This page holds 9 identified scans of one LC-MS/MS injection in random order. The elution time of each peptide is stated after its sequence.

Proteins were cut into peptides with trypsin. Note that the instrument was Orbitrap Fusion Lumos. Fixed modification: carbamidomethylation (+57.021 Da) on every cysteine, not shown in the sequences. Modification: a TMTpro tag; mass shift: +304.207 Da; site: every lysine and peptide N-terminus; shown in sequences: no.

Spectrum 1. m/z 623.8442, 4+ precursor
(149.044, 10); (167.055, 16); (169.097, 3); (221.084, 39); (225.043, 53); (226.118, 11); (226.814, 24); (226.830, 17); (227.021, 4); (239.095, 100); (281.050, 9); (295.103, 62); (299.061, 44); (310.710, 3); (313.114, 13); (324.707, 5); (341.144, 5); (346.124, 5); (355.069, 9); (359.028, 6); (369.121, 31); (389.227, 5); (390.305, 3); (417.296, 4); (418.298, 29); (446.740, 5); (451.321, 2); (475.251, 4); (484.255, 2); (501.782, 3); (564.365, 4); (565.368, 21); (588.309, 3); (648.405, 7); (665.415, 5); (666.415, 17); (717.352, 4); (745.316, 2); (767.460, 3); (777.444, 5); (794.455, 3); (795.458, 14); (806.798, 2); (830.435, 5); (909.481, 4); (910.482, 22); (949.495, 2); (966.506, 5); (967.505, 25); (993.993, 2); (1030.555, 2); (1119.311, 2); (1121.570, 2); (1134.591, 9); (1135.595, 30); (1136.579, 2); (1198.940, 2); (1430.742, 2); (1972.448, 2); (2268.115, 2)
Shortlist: {"IFTEDGVSIPVTVIEVEANR": "almost certain"}
Fragment annotation:
(149.044, 10) [?]; (167.055, 16) [?]; (169.097, 3) [?]; (221.084, 39) [?]; (225.043, 53) [?]; (226.118, 11) [?]; (226.814, 24) [?]; (226.830, 17) [?]; (227.021, 4) [?]; (239.095, 100) [?]; (281.050, 9) [?]; (295.103, 62) [?]; (299.061, 44) [?]; (310.710, 3) [?]; (313.114, 13) [?]; (324.707, 5) [?]; (341.144, 5) [?]; (346.124, 5) [internal TED]; (355.069, 9) [?]; (359.028, 6) [?]; (369.121, 31) [?]; (389.227, 5) [?]; (390.305, 3) [a1]; (417.296, 4) [?]; (418.298, 29) [b1]; (446.740, 5) [?]; (451.321, 2) [?]; (475.251, 4) [?]; (484.255, 2) [?]; (501.782, 3) [?]; (564.365, 4) [?]; (565.368, 21) [b2]; (588.309, 3) [y5]; (648.405, 7) [b3-H2O]; (665.415, 5) [?]; (666.415, 17) [b3]; (717.352, 4) [y6]; (745.316, 2) [?]; (767.460, 3) [a4]; (777.444, 5) [b4-H2O]; (794.455, 3) [?]; (795.458, 14) [b4]; (806.798, 2) [?]; (830.435, 5) [y7]; (909.481, 4) [?]; (910.482, 22) [b5]; (949.495, 2) [b6-H2O]; (966.506, 5) [?]; (967.505, 25) [b6]; (993.993, 2) [?]; (1030.555, 2) [y9]; (1119.311, 2) [?]; (1121.570, 2) [?]; (1134.591, 9) [?]; (1135.595, 30) [b8-H2O]; (1136.579, 2) [?]; (1198.940, 2) [?]; (1430.742, 2) [?]; (1972.448, 2) [?]; (2268.115, 2) [?]
Eluted at 89.5 min

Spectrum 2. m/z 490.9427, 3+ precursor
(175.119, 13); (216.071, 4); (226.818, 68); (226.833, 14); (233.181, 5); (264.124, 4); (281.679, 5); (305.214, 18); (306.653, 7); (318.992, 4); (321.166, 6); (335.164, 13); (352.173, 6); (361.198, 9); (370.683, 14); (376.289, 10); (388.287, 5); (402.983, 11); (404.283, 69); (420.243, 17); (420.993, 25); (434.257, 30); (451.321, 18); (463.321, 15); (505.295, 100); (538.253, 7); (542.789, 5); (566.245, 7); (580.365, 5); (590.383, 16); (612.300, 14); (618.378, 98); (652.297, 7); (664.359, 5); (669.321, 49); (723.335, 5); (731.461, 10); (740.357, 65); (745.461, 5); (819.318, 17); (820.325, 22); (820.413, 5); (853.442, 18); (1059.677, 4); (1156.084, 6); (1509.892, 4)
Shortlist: {"EAIIAGGGHWR": "almost certain"}
Fragment annotation:
(175.119, 13) [y1]; (216.071, 4) [?]; (226.818, 68) [?]; (226.833, 14) [?]; (233.181, 5) [?]; (264.124, 4) [?]; (281.679, 5) [?]; (305.214, 18) [whole tag]; (306.653, 7) [y5(2+)]; (318.992, 4) [?]; (321.166, 6) [?]; (335.164, 13) [y6(2+)]; (352.173, 6) [?]; (361.198, 9) [y2]; (370.683, 14) [y7(2+)]; (376.289, 10) [?]; (388.287, 5) [?]; (402.983, 11) [?]; (404.283, 69) [?]; (420.243, 17) [?]; (420.993, 25) [?]; (434.257, 30) [b1]; (451.321, 18) [?]; (463.321, 15) [?]; (505.295, 100) [b2]; (538.253, 7) [y4-NH3]; (542.789, 5) [?]; (566.245, 7) [?]; (580.365, 5) [?]; (590.383, 16) [a3]; (612.300, 14) [y5]; (618.378, 98) [b3]; (652.297, 7) [y6-NH3]; (664.359, 5) [?]; (669.321, 49) [y6]; (723.335, 5) [y7-NH3]; (731.461, 10) [b4]; (740.357, 65) [y7]; (745.461, 5) [?]; (819.318, 17) [?]; (820.325, 22) [?]; (820.413, 5) [?]; (853.442, 18) [y8]; (1059.677, 4) [?]; (1156.084, 6) [?]; (1509.892, 4) [?]
Eluted at 53.3 min

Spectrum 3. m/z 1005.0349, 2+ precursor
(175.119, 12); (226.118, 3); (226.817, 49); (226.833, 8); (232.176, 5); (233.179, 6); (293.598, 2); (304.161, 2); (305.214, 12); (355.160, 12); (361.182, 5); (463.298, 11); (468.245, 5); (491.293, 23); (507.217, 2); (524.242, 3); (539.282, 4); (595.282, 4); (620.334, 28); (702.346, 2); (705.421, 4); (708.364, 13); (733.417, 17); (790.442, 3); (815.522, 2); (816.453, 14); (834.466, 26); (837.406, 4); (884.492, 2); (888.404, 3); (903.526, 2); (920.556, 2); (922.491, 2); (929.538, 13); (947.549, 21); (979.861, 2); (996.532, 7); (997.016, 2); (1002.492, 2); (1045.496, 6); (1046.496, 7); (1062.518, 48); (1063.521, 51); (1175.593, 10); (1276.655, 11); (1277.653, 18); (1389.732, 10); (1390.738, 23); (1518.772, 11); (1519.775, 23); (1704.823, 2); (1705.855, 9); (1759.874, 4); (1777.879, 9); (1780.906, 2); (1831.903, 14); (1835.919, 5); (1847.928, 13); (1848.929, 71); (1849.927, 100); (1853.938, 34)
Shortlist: {"WELTIPQELAYGER": "almost certain"}
Fragment annotation:
(175.119, 12) [y1]; (226.118, 3) [?]; (226.817, 49) [?]; (226.833, 8) [?]; (232.176, 5) [?]; (233.179, 6) [?]; (293.598, 2) [?]; (304.161, 2) [y2]; (305.214, 12) [whole tag]; (355.160, 12) [internal PQE]; (361.182, 5) [y3]; (463.298, 11) [a1]; (468.245, 5) [internal IPQE]; (491.293, 23) [b1]; (507.217, 2) [y4-NH3]; (524.242, 3) [y4]; (539.282, 4) [internal PQELA]; (595.282, 4) [y5]; (620.334, 28) [b2]; (702.346, 2) [internal PQELAY]; (705.421, 4) [a3]; (708.364, 13) [y6]; (733.417, 17) [b3]; (790.442, 3) [?]; (815.522, 2) [?]; (816.453, 14) [b4-H2O]; (834.466, 26) [b4]; (837.406, 4) [y7]; (884.492, 2) [?]; (888.404, 3) [?]; (903.526, 2) [?]; (920.556, 2) [?]; (922.491, 2) [?]; (929.538, 13) [b5-H2O]; (947.549, 21) [b5]; (979.861, 2) [?]; (996.532, 7) [?]; (997.016, 2) [?]; (1002.492, 2) [?]; (1045.496, 6) [y9-NH3]; (1046.496, 7) [y9-NH3 iso1]; (1062.518, 48) [y9]; (1063.521, 51) [y9 iso1]; (1175.593, 10) [y10]; (1276.655, 11) [y11]; (1277.653, 18) [?]; (1389.732, 10) [y12]; (1390.738, 23) [?]; (1518.772, 11) [y13]; (1519.775, 23) [?]; (1704.823, 2) [?]; (1705.855, 9) [?]; (1759.874, 4) [?]; (1777.879, 9) [?]; (1780.906, 2) [?]; (1831.903, 14) [?]; (1835.919, 5) [?]; (1847.928, 13) [?]; (1848.929, 71) [?]; (1849.927, 100) [?]; (1853.938, 34) [?]
Eluted at 86.0 min

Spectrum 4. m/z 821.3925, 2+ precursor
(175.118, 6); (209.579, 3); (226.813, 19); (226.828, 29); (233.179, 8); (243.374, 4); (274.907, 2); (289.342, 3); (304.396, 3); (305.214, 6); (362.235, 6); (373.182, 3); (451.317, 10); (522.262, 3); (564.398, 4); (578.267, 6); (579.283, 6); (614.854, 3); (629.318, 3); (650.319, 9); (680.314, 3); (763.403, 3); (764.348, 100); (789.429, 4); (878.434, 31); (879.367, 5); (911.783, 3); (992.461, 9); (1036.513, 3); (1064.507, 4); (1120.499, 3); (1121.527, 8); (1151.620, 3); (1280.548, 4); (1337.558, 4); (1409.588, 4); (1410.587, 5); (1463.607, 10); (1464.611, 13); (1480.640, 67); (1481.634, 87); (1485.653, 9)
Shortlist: {"GCGALDWGMQSR": "almost certain"}
Fragment annotation:
(175.118, 6) [y1]; (209.579, 3) [?]; (226.813, 19) [?]; (226.828, 29) [?]; (233.179, 8) [?]; (243.374, 4) [?]; (274.907, 2) [?]; (289.342, 3) [?]; (304.396, 3) [?]; (305.214, 6) [whole tag]; (362.235, 6) [b1]; (373.182, 3) [y3-NH3]; (451.317, 10) [?]; (522.262, 3) [b2]; (564.398, 4) [?]; (578.267, 6) [y5]; (579.283, 6) [b3]; (614.854, 3) [?]; (629.318, 3) [?]; (650.319, 9) [b4]; (680.314, 3) [?]; (763.403, 3) [b5]; (764.348, 100) [y6]; (789.429, 4) [?]; (878.434, 31) [b6]; (879.367, 5) [y7]; (911.783, 3) [?]; (992.461, 9) [y8]; (1036.513, 3) [a7]; (1064.507, 4) [b7]; (1120.499, 3) [y10]; (1121.527, 8) [b8]; (1151.620, 3) [?]; (1280.548, 4) [y11]; (1337.558, 4) [?]; (1409.588, 4) [?]; (1410.587, 5) [?]; (1463.607, 10) [?]; (1464.611, 13) [?]; (1480.640, 67) [?]; (1481.634, 87) [?]; (1485.653, 9) [?]
Eluted at 62.3 min

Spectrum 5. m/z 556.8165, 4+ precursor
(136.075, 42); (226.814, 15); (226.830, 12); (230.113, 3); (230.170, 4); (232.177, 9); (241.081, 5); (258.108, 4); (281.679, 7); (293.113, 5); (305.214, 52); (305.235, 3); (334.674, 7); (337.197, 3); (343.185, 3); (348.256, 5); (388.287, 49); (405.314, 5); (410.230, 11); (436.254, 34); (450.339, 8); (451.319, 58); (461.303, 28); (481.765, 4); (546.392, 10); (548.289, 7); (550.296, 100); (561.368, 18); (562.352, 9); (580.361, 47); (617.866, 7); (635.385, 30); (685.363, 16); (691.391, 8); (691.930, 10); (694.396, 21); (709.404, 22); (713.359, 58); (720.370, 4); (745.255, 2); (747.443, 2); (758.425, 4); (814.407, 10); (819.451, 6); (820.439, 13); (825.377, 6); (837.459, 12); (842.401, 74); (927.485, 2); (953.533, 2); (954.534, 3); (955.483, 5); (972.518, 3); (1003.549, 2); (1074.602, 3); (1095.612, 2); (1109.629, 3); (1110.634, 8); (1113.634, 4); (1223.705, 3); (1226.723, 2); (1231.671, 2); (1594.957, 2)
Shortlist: {"MNYEIKQEEK": "almost certain"}
Fragment annotation:
(136.075, 42) [immonium Y]; (226.814, 15) [?]; (226.830, 12) [?]; (230.113, 3) [internal QE-CO]; (230.170, 4) [?]; (232.177, 9) [?]; (241.081, 5) [?]; (258.108, 4) [internal QE]; (281.679, 7) [y2-H2O(2+)]; (293.113, 5) [internal YE]; (305.214, 52) [whole tag]; (305.235, 3) [?]; (334.674, 7) [?]; (337.197, 3) [?]; (343.185, 3) [?]; (348.256, 5) [?]; (388.287, 49) [?]; (405.314, 5) [?]; (410.230, 11) [y4-H2O(2+)]; (436.254, 34) [b1]; (450.339, 8) [?]; (451.319, 58) [y1]; (461.303, 28) [?]; (481.765, 4) [?]; (546.392, 10) [internal IK]; (548.289, 7) [?]; (550.296, 100) [b2]; (561.368, 18) [internal KQ]; (562.352, 9) [y2-H2O]; (580.361, 47) [y2]; (617.866, 7) [?]; (635.385, 30) [y5(2+)]; (685.363, 16) [a3]; (691.391, 8) [y3-H2O]; (691.930, 10) [y6(2+)]; (694.396, 21) [b6(2+)]; (709.404, 22) [y3]; (713.359, 58) [b3]; (720.370, 4) [?]; (745.255, 2) [?]; (747.443, 2) [y7-H2O(2+)]; (758.425, 4) [b7(2+)]; (814.407, 10) [a4]; (819.451, 6) [y4-H2O]; (820.439, 13) [y4-NH3]; (825.377, 6) [b4-NH3]; (837.459, 12) [y4]; (842.401, 74) [b4]; (927.485, 2) [a5]; (953.533, 2) [?]; (954.534, 3) [?]; (955.483, 5) [b5]; (972.518, 3) [?]; (1003.549, 2) [?]; (1074.602, 3) [?]; (1095.612, 2) [?]; (1109.629, 3) [?]; (1110.634, 8) [?]; (1113.634, 4) [?]; (1223.705, 3) [?]; (1226.723, 2) [?]; (1231.671, 2) [?]; (1594.957, 2) [?]
Eluted at 55.0 min

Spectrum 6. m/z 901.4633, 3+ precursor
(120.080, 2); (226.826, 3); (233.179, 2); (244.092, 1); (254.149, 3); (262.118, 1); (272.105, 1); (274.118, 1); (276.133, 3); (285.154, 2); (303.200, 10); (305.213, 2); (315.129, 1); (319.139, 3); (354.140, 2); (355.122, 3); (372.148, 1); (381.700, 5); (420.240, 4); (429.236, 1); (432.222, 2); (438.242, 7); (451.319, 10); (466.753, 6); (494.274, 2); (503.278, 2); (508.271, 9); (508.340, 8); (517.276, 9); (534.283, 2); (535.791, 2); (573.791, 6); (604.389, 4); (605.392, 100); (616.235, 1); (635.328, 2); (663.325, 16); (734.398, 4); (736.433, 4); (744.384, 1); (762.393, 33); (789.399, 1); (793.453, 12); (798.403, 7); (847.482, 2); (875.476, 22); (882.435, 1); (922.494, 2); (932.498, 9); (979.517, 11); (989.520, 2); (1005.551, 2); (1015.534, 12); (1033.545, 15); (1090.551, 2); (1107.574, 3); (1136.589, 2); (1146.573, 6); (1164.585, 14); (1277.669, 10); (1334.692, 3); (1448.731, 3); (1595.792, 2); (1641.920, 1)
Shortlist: {"DNEVLGTMIGNFQGEGMPGK": "almost certain"}
Fragment annotation:
(120.080, 2) [immonium F]; (226.826, 3) [?]; (233.179, 2) [?]; (244.092, 1) [internal NE]; (254.149, 3) [?]; (262.118, 1) [internal NF]; (272.105, 1) [?]; (274.118, 1) [?]; (276.133, 3) [internal FQ]; (285.154, 2) [internal IGN]; (303.200, 10) [y3(2+)]; (305.213, 2) [whole tag]; (315.129, 1) [internal QGE]; (319.139, 3) [internal GNF]; (354.140, 2) [?]; (355.122, 3) [?]; (372.148, 1) [internal QGEG]; (381.700, 5) [?]; (420.240, 4) [b1]; (429.236, 1) [?]; (432.222, 2) [internal IGNF]; (438.242, 7) [?]; (451.319, 10) [y1]; (466.753, 6) [?]; (494.274, 2) [?]; (503.278, 2) [?]; (508.271, 9) [?]; (508.340, 8) [y2]; (517.276, 9) [?]; (534.283, 2) [b2]; (535.791, 2) [?]; (573.791, 6) [?]; (604.389, 4) [?]; (605.392, 100) [y3]; (616.235, 1) [?]; (635.328, 2) [a3]; (663.325, 16) [b3]; (734.398, 4) [a4]; (736.433, 4) [y4]; (744.384, 1) [b4-H2O]; (762.393, 33) [b4]; (789.399, 1) [?]; (793.453, 12) [y5]; (798.403, 7) [?]; (847.482, 2) [a5]; (875.476, 22) [b5]; (882.435, 1) [?]; (922.494, 2) [y6]; (932.498, 9) [b6]; (979.517, 11) [y7]; (989.520, 2) [?]; (1005.551, 2) [a7]; (1015.534, 12) [b7-H2O]; (1033.545, 15) [b7]; (1090.551, 2) [y8-NH3]; (1107.574, 3) [y8]; (1136.589, 2) [a8]; (1146.573, 6) [b8-H2O]; (1164.585, 14) [b8]; (1277.669, 10) [b9]; (1334.692, 3) [b10]; (1448.731, 3) [b11]; (1595.792, 2) [b12]; (1641.920, 1) [?]
Eluted at 83.9 min

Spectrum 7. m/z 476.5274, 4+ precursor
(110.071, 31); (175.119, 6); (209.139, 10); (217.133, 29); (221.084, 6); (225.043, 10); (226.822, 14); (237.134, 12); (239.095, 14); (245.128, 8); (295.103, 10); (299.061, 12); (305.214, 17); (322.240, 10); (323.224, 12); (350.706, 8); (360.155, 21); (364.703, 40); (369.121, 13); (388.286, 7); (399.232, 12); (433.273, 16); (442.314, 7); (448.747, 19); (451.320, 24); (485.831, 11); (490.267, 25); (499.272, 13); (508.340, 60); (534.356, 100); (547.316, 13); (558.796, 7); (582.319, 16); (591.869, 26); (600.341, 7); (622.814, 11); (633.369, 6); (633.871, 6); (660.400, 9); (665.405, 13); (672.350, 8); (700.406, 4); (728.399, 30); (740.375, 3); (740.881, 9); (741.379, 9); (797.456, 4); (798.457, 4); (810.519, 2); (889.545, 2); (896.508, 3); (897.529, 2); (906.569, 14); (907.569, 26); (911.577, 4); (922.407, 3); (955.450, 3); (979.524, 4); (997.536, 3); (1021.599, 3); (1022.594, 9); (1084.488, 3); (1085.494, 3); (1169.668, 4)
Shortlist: {"THGQPATPSTIGK": "almost certain"}
Fragment annotation:
(110.071, 31) [immonium H]; (175.119, 6) [?]; (209.139, 10) [?]; (217.133, 29) [?]; (221.084, 6) [?]; (225.043, 10) [?]; (226.822, 14) [?]; (237.134, 12) [?]; (239.095, 14) [?]; (245.128, 8) [?]; (295.103, 10) [?]; (299.061, 12) [?]; (305.214, 17) [whole tag]; (322.240, 10) [?]; (323.224, 12) [?]; (350.706, 8) [?]; (360.155, 21) [?]; (364.703, 40) [b4(2+)]; (369.121, 13) [?]; (388.286, 7) [?]; (399.232, 12) [?]; (433.273, 16) [?]; (442.314, 7) [?]; (448.747, 19) [b6(2+)]; (451.320, 24) [y1]; (485.831, 11) [?]; (490.267, 25) [b7-H2O(2+)]; (499.272, 13) [b7(2+)]; (508.340, 60) [y2]; (534.356, 100) [?]; (547.316, 13) [?]; (558.796, 7) [?]; (582.319, 16) [?]; (591.869, 26) [?]; (600.341, 7) [b3]; (622.814, 11) [?]; (633.369, 6) [?]; (633.871, 6) [?]; (660.400, 9) [?]; (665.405, 13) [?]; (672.350, 8) [?]; (700.406, 4) [a4]; (728.399, 30) [b4]; (740.375, 3) [?]; (740.881, 9) [?]; (741.379, 9) [?]; (797.456, 4) [?]; (798.457, 4) [?]; (810.519, 2) [?]; (889.545, 2) [?]; (896.508, 3) [?]; (897.529, 2) [?]; (906.569, 14) [?]; (907.569, 26) [?]; (911.577, 4) [?]; (922.407, 3) [?]; (955.450, 3) [?]; (979.524, 4) [b7-H2O]; (997.536, 3) [b7]; (1021.599, 3) [?]; (1022.594, 9) [?]; (1084.488, 3) [?]; (1085.494, 3) [?]; (1169.668, 4) [?]
Eluted at 41.7 min

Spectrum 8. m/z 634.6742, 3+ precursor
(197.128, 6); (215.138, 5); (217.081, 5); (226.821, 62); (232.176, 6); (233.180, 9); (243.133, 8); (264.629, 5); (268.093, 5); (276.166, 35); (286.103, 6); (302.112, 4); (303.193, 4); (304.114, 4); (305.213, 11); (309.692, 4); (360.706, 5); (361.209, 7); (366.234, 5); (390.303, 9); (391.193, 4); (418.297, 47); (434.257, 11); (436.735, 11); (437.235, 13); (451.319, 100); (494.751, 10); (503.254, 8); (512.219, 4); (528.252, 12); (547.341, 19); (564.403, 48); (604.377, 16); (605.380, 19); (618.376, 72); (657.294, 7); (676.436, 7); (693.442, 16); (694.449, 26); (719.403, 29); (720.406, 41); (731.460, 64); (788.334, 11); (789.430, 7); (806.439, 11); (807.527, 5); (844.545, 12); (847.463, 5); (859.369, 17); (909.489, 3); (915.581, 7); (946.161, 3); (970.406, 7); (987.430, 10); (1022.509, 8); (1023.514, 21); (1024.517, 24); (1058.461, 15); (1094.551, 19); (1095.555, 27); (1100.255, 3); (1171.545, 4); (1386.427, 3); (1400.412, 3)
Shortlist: {"ELALLAQAMEHDTR": "almost certain"}
Fragment annotation:
(197.128, 6) [?]; (215.138, 5) [?]; (217.081, 5) [?]; (226.821, 62) [?]; (232.176, 6) [?]; (233.180, 9) [?]; (243.133, 8) [?]; (264.629, 5) [y4(2+)]; (268.093, 5) [?]; (276.166, 35) [y2]; (286.103, 6) [?]; (302.112, 4) [?]; (303.193, 4) [?]; (304.114, 4) [?]; (305.213, 11) [whole tag]; (309.692, 4) [?]; (360.706, 5) [?]; (361.209, 7) [?]; (366.234, 5) [?]; (390.303, 9) [?]; (391.193, 4) [y3]; (418.297, 47) [?]; (434.257, 11) [b1]; (436.735, 11) [?]; (437.235, 13) [?]; (451.319, 100) [?]; (494.751, 10) [?]; (503.254, 8) [?]; (512.219, 4) [?]; (528.252, 12) [y4]; (547.341, 19) [b2]; (564.403, 48) [?]; (604.377, 16) [?]; (605.380, 19) [?]; (618.376, 72) [b3]; (657.294, 7) [y5]; (676.436, 7) [?]; (693.442, 16) [?]; (694.449, 26) [?]; (719.403, 29) [?]; (720.406, 41) [?]; (731.460, 64) [b4]; (788.334, 11) [y6]; (789.430, 7) [?]; (806.439, 11) [?]; (807.527, 5) [?]; (844.545, 12) [b5]; (847.463, 5) [?]; (859.369, 17) [y7]; (909.489, 3) [?]; (915.581, 7) [b6]; (946.161, 3) [?]; (970.406, 7) [y8-NH3]; (987.430, 10) [y8]; (1022.509, 8) [?]; (1023.514, 21) [?]; (1024.517, 24) [?]; (1058.461, 15) [y9]; (1094.551, 19) [?]; (1095.555, 27) [?]; (1100.255, 3) [?]; (1171.545, 4) [y10]; (1386.427, 3) [?]; (1400.412, 3) [?]
Probable co-eluting peptide: IWDSTDALELK (3+, m/z 633.70): 451.319: y1, 564.403: y2, 604.377: b2, 693.442: y3, 719.403: b3, 806.439: b4, 1022.509: b6
Eluted at 83.8 min

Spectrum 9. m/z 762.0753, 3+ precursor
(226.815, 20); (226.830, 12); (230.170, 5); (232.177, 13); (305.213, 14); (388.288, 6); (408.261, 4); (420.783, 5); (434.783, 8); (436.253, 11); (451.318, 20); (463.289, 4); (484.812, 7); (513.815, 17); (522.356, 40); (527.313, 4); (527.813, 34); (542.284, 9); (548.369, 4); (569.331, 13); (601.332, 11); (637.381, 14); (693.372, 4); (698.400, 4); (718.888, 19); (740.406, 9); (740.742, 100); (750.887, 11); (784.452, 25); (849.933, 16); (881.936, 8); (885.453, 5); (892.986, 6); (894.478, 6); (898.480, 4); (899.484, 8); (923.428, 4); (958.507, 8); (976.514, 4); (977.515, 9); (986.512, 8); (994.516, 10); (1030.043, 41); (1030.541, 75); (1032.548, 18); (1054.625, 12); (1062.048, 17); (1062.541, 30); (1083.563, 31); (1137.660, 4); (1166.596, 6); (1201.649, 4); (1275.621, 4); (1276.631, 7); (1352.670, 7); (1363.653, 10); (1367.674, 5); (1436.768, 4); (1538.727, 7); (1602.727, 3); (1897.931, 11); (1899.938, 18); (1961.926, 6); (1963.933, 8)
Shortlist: {"MKGEM(ox)PSDFDAK": "almost certain"}
Fragment annotation:
(226.815, 20) [?]; (226.830, 12) [?]; (230.170, 5) [?]; (232.177, 13) [?]; (305.213, 14) [whole tag]; (388.288, 6) [?]; (408.261, 4) [a1]; (420.783, 5) [?]; (434.783, 8) [b2(2+)]; (436.253, 11) [b1]; (451.318, 20) [y1]; (463.289, 4) [b3(2+)]; (484.812, 7) [?]; (513.815, 17) [?]; (522.356, 40) [y2]; (527.313, 4) [?]; (527.813, 34) [b4(2+)]; (542.284, 9) [y7(2+)]; (548.369, 4) [?]; (569.331, 13) [?]; (601.332, 11) [b5(2+)]; (637.381, 14) [y3]; (693.372, 4) [b7(2+)]; (698.400, 4) [?]; (718.888, 19) [?]; (740.406, 9) [?]; (740.742, 100) [precursor-CH4SO(3+)]; (750.887, 11) [b8(2+)]; (784.452, 25) [y4]; (849.933, 16) [?]; (881.936, 8) [b10(2+)]; (885.453, 5) [?]; (892.986, 6) [?]; (894.478, 6) [?]; (898.480, 4) [?]; (899.484, 8) [y5]; (923.428, 4) [?]; (958.507, 8) [?]; (976.514, 4) [?]; (977.515, 9) [?]; (986.512, 8) [y6]; (994.516, 10) [?]; (1030.043, 41) [?]; (1030.541, 75) [?]; (1032.548, 18) [?]; (1054.625, 12) [b4]; (1062.048, 17) [?]; (1062.541, 30) [?]; (1083.563, 31) [y7]; (1137.660, 4) [b5-CH4SO]; (1166.596, 6) [y8-CH4SO]; (1201.649, 4) [b5]; (1275.621, 4) [?]; (1276.631, 7) [?]; (1352.670, 7) [y10-CH4SO]; (1363.653, 10) [?]; (1367.674, 5) [?]; (1436.768, 4) [b8-CH4SO]; (1538.727, 7) [?]; (1602.727, 3) [?]; (1897.931, 11) [?]; (1899.938, 18) [?]; (1961.926, 6) [?]; (1963.933, 8) [?]
Eluted at 54.1 min